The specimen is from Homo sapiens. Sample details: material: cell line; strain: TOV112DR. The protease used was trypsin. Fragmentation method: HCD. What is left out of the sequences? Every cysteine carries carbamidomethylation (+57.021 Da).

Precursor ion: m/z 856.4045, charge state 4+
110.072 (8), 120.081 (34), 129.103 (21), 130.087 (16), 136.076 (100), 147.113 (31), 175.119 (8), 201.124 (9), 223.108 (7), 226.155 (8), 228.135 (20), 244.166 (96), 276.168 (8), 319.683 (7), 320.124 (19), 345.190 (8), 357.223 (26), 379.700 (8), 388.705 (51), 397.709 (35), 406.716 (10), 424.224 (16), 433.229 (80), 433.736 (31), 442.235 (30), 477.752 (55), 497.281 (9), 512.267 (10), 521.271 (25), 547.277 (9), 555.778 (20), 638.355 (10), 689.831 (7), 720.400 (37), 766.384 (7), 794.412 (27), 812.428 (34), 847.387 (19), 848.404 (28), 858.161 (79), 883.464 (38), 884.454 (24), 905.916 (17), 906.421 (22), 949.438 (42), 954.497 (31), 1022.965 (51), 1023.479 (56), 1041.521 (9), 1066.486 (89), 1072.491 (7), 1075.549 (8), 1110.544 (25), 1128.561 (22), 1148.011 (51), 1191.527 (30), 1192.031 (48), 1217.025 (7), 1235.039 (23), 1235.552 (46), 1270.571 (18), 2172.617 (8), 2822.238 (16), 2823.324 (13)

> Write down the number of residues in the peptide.
32 residues.

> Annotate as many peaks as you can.
y(1) +K = 147.11, y(2) +P = 244.17, y(6) = 766.38, y(15)++ = 848.40, y(16)++ +D = 905.92, y(17)++ +S = 949.44, y(18)++ +F = 1022.97, y(19)++ +S = 1066.49, y(20)++ +Y = 1148.01, y(21)++ +S = 1191.53, y(22)++ +S = 1235.04, y(23)++ +A = 1270.57, y(23)+++ = 847.39, b(3) +RLS = 357.22, b(5)++ +PP = 276.17, b(6) +S = 638.36, b(6)++ = 319.68, b(8) +SS = 812.43, b(8)++ = 406.72, b(9) +A = 883.46, b(9)++ = 442.24, b(10) +A = 954.50, b(10)++ = 477.75, b(11) +S = 1041.52, b(11)++ = 521.27, b(12) +S = 1128.56, b(14)++ +YS = 689.83, y(1)-H2O = 129.10, y(1)-NH3 = 130.09, y(2)-H2O = 226.16, b(8)-H2O = 794.41, b(8)-H2O++ = 397.71, b(9)-H2O++ = 433.23, b(11)-H2O++ = 512.27, b(12)-H2O = 1110.54, b(12)-H2O++ = 555.78, internal-LS = 201.12, internal-LN = 228.14, internal-STR = 345.19, immonium F = 120.08, immonium Y = 136.08, y(16)++ isotope = 906.42, y(21)++ isotope = 1192.03

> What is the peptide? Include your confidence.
{"RLSPPSSSAASSYSFSDLNSTRGDADMYDLPK": "99%"}

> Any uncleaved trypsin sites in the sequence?
Number missed: 2, directly after R1 and R22.

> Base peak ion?
That peak, m/z 136.076, is immonium Y: the immonium ion of tyrosine.

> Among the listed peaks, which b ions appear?
b3, b5, b6, b8, b9, b10, b11, b12 and b14.